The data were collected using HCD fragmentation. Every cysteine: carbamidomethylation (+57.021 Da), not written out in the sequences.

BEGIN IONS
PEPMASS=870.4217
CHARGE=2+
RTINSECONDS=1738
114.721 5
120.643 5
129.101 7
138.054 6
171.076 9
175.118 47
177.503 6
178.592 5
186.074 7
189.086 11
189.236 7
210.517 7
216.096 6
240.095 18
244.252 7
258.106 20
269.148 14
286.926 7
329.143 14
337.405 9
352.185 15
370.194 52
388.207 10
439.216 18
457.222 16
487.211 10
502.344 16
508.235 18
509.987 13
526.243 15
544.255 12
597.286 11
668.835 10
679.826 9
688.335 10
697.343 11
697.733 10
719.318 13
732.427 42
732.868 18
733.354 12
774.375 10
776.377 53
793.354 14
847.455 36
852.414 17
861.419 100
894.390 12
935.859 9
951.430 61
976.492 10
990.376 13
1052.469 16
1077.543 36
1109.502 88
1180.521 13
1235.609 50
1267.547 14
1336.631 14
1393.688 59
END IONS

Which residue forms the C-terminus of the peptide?
That is arginine (R).

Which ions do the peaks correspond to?
171.076 b2-H2O+; 175.118 y1+; 189.086 b2+; 216.096 int SAG; 258.106 b3-H2O+; 329.143 b4-H2O+; 487.211 b6-H2O+; 502.344 y4+; 668.835 y12++; 688.335 y13-H2O++; 697.343 y13++; 719.318 b15++; 732.427 y6+; 732.868 y14++; 776.377 y15++; 847.455 y7+; 861.419 p-H2O++; 976.492 y8+; 990.376 b11-H2O+; 1077.543 y9+; 1235.609 y11+; 1393.688 y13+

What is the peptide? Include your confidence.
1. TSSAGTGTTEDTEAKKR (0.99)

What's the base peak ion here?
mz=861.419; ion=p-H2O++; description=the whole peptide after loss of water